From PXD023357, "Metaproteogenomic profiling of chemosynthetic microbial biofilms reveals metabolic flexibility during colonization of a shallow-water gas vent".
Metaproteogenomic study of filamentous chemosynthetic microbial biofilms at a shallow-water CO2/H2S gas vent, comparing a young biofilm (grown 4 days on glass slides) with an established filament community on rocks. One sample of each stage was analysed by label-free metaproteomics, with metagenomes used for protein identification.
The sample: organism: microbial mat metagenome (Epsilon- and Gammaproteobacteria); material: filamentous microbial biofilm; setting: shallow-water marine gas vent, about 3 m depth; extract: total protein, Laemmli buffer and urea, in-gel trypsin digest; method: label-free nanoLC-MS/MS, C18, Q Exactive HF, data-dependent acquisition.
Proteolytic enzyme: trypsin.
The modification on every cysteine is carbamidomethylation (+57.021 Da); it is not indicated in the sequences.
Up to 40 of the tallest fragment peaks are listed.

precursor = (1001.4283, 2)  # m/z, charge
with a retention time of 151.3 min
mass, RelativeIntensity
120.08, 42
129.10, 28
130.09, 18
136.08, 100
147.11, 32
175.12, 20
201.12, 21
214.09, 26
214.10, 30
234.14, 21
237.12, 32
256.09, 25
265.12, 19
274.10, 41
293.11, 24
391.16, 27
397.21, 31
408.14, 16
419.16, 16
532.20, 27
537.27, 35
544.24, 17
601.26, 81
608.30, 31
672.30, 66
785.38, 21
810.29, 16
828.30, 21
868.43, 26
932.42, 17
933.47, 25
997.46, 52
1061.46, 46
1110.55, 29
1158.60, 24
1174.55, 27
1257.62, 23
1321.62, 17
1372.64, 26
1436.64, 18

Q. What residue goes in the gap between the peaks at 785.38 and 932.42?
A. The residue matching the gap of 147.04 is methionine (M) with oxidation, residue mass 147.04.

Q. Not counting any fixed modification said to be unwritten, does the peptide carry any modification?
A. Yes, the following: oxidation on M10.

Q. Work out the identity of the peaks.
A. y1 +K = 147.11; y2 +S = 234.14; y3 +Y = 397.21; y6 +SGM = 672.30; y7 +I = 785.38; y8 +M(+15.99) = 932.42; y9 +E = 1061.46; y10 +I = 1174.55; y11 +F = 1321.62; y12 +D = 1436.64; b3 +GDT = 274.10; b7 = 828.30; y1-H2O = 129.10; y1-NH3 = 130.09; y8-CH4SO = 868.43; y9-CH4SO = 997.46; y10-CH4SO = 1110.55; y11-CH4SO = 1257.62; y12-CH4SO = 1372.64; b3-H2O = 256.09; b4-H2O = 419.16; b7-H2O = 810.29; int. IS = 201.12; int. TY-CO = 237.12; int. TY = 265.12; int. YE = 293.11; int. YED = 408.14; imm. F = 120.08; imm. Y = 136.08

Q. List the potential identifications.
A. GDTYEDFIEM(+15.99)ISGMYSK
Confidence: fairly high

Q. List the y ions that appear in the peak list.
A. y1, y2, y3, y6, y7, y8, y9, y10, y11 and y12.

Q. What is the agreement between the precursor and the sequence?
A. From the calculated m/z, 1001.4264, an error of +1.8 ppm follows.

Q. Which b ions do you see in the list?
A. b3 and b7.

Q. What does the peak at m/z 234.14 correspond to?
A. That's y2 at m/z 234.14, in other words the last 2 residues (SK), charge 1+.